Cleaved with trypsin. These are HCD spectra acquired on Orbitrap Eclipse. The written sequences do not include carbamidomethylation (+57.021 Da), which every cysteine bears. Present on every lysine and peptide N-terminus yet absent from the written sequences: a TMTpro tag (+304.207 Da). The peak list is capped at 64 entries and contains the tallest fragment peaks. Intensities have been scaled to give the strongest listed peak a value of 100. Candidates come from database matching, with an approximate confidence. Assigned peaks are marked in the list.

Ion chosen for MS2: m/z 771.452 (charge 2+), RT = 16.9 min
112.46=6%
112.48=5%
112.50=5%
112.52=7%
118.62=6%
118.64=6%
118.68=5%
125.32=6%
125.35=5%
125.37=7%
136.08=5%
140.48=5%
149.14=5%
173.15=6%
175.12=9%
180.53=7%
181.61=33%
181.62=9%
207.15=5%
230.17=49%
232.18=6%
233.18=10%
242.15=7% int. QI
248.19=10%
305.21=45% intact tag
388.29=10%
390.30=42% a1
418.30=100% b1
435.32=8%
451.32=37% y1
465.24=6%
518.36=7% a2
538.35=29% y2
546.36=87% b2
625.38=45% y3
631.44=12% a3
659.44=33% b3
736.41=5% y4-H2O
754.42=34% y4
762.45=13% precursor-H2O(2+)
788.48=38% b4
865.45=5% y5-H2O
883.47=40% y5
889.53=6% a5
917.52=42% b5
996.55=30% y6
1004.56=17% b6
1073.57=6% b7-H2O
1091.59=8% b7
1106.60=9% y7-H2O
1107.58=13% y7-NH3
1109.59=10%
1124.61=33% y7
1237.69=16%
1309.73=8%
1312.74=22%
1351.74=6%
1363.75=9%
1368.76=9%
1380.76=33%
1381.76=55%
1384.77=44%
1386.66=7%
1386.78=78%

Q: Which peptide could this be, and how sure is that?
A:
1) LQIEESSK - 0.99

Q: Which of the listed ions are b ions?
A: b1, b2, b3, b4, b5, b6 and b7.

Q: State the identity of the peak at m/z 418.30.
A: The annotation at m/z 418.30 is b1, which stands for the first residue (L), charge 1+.

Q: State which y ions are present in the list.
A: y1, y2, y3, y4, y5, y6 and y7.